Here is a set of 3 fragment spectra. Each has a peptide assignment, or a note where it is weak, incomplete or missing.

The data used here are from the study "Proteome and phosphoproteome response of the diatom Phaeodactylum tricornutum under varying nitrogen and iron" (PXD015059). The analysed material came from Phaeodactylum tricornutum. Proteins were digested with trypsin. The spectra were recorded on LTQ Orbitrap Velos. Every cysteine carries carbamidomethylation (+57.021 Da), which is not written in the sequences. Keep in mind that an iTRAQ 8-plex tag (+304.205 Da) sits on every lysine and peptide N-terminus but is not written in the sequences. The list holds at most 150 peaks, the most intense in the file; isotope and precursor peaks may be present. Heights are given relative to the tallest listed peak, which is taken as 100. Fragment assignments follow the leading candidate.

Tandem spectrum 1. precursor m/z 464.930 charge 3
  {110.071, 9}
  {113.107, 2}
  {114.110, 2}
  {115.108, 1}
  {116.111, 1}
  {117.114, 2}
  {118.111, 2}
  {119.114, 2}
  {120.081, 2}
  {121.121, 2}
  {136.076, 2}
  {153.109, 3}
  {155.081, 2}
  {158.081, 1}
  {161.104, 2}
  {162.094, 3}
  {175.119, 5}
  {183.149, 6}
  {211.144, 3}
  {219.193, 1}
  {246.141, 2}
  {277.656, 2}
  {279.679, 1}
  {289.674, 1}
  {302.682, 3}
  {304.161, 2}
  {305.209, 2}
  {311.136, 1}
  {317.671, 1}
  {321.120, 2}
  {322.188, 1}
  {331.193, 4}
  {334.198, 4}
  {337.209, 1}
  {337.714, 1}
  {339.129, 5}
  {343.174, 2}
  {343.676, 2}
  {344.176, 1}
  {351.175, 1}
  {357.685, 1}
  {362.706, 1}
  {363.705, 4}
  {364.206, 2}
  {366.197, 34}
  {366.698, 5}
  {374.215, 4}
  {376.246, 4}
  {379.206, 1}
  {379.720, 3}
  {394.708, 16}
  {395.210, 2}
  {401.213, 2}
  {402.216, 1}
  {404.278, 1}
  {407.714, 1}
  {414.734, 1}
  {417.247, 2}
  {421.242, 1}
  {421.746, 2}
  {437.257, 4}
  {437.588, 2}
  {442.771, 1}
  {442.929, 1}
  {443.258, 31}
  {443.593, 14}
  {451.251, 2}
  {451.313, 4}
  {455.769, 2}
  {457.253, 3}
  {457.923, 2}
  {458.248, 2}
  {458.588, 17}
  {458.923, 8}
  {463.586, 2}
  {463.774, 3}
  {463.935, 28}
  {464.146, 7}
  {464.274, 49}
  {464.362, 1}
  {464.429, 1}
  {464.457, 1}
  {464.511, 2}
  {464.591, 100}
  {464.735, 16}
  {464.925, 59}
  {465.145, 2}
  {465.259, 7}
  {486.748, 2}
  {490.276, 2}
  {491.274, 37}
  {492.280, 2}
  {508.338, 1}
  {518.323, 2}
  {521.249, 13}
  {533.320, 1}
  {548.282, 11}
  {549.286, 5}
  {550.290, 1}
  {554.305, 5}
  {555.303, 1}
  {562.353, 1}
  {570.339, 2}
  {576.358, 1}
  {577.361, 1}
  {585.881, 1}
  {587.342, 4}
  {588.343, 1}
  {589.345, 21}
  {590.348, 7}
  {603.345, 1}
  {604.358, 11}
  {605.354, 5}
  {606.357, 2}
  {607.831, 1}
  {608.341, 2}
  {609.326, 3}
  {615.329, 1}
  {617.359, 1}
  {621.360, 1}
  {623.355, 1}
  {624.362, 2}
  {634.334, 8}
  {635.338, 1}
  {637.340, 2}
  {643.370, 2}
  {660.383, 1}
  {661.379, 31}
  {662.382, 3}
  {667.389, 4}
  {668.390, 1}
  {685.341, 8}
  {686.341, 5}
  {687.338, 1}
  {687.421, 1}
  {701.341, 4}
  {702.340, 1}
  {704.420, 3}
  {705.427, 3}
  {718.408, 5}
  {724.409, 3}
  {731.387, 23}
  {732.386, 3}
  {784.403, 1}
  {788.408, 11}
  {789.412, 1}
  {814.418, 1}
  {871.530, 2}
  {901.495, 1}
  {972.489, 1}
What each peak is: 113.107 reporter, 114.110 reporter, 115.108 reporter, 116.111 reporter, 117.114 reporter, 118.111 reporter, 119.114 reporter, 121.121 reporter, 155.081 int(GP), 175.119 y1+, 183.149 int(PL-CO), 211.144 int(PL), 317.671 y5++, 334.198 y6-CH4SO++, 357.685 y6-NH3++, 362.706 y7-CH4SO++, 366.197 y6++, 366.698 y6++ isotope, 374.215 y3+, 376.246 b1+, 394.708 y7++, 395.210 y7++ isotope, 443.258 precursor-CH4SO+++, 443.593 precursor-CH4SO+++ isotope, 451.251 y8++, 457.253 y4-CH4SO+, 458.588 precursor-H2O+++, 458.923 precursor-H2O+++ isotope, 464.591 precursor+++, 464.925 precursor+++ isotope, 465.259 precursor+++ 2nd isotope, 491.274 b2+, 492.280 b2+ isotope, 521.249 y4+, 570.339 y5-CH4SO+, 604.358 b3+, 634.334 y5+, 635.338 y5+ isotope, 643.370 b4-H2O+, 661.379 b4+, 662.382 b4+ isotope, 667.389 y6-CH4SO+, 668.390 y6-CH4SO+ isotope, 724.409 y7-CH4SO+, 731.387 y6+, 732.386 y6+ isotope, 788.408 y7+, 789.412 y7+ isotope, 901.495 y8+
Assignment: ADLGPLM[+15.9949]QAR isolated at M+1
Match confidence: firm
Modifications: oxidation on M7
Molecular formula: C52[13C]7H102N17[15N]O18S
Calculated mass: 1390.7545 Da
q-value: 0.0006

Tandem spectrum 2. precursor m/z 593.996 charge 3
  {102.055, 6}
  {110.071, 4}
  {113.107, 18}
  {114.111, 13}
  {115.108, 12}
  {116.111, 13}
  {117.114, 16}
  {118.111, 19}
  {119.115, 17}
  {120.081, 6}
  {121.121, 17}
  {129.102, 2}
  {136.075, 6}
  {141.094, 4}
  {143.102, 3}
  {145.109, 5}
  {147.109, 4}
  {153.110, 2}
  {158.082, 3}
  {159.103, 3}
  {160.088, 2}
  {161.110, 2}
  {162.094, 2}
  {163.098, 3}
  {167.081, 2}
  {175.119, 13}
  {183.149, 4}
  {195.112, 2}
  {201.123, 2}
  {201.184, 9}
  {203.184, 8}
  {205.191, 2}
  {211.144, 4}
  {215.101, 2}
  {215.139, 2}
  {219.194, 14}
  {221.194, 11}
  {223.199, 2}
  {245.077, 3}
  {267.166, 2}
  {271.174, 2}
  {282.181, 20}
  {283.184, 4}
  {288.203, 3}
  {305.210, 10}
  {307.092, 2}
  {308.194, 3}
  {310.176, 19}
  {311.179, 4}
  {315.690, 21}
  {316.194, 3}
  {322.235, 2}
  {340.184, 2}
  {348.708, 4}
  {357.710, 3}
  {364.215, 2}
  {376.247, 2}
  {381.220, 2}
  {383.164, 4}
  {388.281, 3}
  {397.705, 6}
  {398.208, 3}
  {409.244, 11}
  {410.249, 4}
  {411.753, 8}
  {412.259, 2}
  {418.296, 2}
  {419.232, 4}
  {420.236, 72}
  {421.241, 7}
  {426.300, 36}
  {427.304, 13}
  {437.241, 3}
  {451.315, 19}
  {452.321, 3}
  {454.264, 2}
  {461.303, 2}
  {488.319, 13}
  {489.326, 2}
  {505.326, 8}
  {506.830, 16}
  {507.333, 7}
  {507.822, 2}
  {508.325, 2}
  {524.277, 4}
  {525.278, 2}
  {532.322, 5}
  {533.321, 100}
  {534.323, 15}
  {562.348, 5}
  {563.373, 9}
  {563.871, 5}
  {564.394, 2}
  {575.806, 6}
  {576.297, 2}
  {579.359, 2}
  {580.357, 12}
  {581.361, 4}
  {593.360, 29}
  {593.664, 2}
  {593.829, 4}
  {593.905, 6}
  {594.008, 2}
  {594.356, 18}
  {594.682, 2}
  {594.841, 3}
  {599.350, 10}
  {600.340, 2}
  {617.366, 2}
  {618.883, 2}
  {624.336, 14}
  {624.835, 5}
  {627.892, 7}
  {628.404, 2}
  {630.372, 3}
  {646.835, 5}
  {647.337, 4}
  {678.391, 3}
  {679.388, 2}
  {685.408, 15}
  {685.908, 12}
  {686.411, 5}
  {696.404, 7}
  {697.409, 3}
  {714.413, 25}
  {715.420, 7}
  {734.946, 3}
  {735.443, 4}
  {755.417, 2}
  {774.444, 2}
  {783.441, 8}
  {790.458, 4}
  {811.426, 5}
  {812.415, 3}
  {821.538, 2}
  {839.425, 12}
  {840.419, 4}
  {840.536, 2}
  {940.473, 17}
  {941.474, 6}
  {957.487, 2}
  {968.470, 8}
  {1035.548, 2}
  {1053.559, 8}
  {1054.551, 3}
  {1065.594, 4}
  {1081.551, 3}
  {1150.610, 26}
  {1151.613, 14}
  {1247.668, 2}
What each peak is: 102.055 imm. E, 113.107 reporter, 114.111 reporter, 115.108 reporter, 116.111 reporter, 117.114 reporter, 118.111 reporter, 119.115 reporter, 121.121 reporter, 175.119 y1+, 183.149 int(IP-CO), 195.112 int(PP), 201.123 int(SL), 211.144 int(IP), 271.174 y2-NH3+, 288.203 y2+, 305.210 cleaved tag, 308.194 int(IPP), 340.184 int(PLE), 348.708 y6-H2O++, 357.710 y6++, 397.705 y7-NH3++, 398.208 y7-NH3++ isotope, 420.236 b1+, 421.241 b1+ isotope, 437.241 int(PPLE), 488.319 y4+, 489.326 y4+ isotope, 505.326 a2+, 533.321 b2+, 534.323 b2+ isotope, 575.806 y10++, 599.350 y5-H2O+, 600.340 y5-NH3+, 617.366 y5+, 624.336 y11++, 624.835 y11++ isotope, 630.372 b3+, 696.404 y6-H2O+, 697.409 y6-H2O+ isotope, 714.413 y6+, 715.420 y6+ isotope, 811.426 y7+, 940.473 y8+, 941.474 y8+ isotope, 1035.548 y9-H2O+, 1053.559 y9+, 1150.610 y10+, 1151.613 y10+ isotope, 1247.668 y11+
Assignment: DIPPLEN[-17.0265]PESLLR
Match confidence: fair

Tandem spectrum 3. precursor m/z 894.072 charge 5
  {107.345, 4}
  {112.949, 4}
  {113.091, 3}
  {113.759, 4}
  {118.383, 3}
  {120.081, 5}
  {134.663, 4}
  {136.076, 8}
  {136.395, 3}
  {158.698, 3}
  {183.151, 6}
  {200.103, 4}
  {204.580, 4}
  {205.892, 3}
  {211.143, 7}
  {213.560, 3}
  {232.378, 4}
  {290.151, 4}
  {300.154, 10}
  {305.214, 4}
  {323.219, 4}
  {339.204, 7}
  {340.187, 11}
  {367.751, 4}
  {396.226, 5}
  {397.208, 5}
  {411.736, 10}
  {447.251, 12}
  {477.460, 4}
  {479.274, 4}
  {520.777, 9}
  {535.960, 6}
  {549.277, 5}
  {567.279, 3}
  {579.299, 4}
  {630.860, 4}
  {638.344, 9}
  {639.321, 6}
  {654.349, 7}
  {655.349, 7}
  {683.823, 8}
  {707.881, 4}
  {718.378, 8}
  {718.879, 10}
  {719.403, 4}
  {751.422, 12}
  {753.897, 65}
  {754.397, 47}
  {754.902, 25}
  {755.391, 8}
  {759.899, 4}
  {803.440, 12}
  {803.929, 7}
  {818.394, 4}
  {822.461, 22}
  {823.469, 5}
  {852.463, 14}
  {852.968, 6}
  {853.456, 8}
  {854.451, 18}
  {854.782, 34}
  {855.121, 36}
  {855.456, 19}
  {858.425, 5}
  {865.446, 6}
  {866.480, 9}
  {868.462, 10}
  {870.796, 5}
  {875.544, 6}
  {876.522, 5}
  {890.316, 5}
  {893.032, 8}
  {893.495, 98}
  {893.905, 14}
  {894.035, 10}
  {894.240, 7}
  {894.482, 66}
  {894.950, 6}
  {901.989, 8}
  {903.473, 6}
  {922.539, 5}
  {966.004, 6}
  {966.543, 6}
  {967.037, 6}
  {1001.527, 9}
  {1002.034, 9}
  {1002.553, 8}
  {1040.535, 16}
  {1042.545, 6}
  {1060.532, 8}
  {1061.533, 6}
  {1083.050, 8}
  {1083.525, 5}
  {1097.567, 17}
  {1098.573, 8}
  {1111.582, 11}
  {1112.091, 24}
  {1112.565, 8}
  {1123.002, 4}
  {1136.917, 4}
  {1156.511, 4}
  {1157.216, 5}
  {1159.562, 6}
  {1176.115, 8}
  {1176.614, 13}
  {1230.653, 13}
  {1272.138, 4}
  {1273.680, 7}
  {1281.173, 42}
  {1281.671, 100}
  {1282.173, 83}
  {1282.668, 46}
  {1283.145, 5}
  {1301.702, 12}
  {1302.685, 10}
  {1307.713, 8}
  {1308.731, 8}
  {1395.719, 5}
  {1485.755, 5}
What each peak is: 136.076 imm. Y, 290.151 int(FAA), 300.154 int(ADL), 305.214 cleaved tag, 339.204 int(PLQ), 340.187 int(PLE), 396.226 int(GPLQ), 397.208 int(Q[+0.9840]AVP), 638.344 b3+, 655.349 y5+, 707.881 y12++, 751.422 b4+, 822.461 b5+, 823.469 b5+ isotope, 852.463 y15++, 852.968 y15++ isotope, 854.451 y23+++, 854.782 y23+++ isotope, 855.121 y23+++ 2nd isotope, 855.456 y23+++ 3rd isotope, 901.989 y16++, 966.004 y17++, 1001.527 y18++, 1002.034 y18++ isotope, 1040.535 b7+, 1042.545 y8-H2O+, 1060.532 y8+, 1061.533 y8+ isotope, 1083.050 y19++, 1097.567 b8+, 1098.573 b8+ isotope, 1111.582 y20++, 1112.091 y20++ isotope, 1176.115 y21++, 1176.614 b9-H2O+, 1230.653 y10+, 1281.173 y23++, 1281.671 y23++ isotope, 1282.173 y23++ 2nd isotope, 1282.668 y23++ 3rd isotope, 1301.702 y11+, 1307.713 b10+
Assignment: FADLAAM[+15.9949]GPLQAVQ[+0.9840]AVPLEGYAQVFAAIAAVEIYELTHR isolated at M+1
Match confidence: tentative
Could also be: FADLAAM[+15.9949]GPLQAVQAVPLEGYAQVFAAIAAVEIYELTHR isolated at M+2, speculative
The extra dalton could be deamidation or an isotope peak.
Taxon: Phaeodactylum tricornutum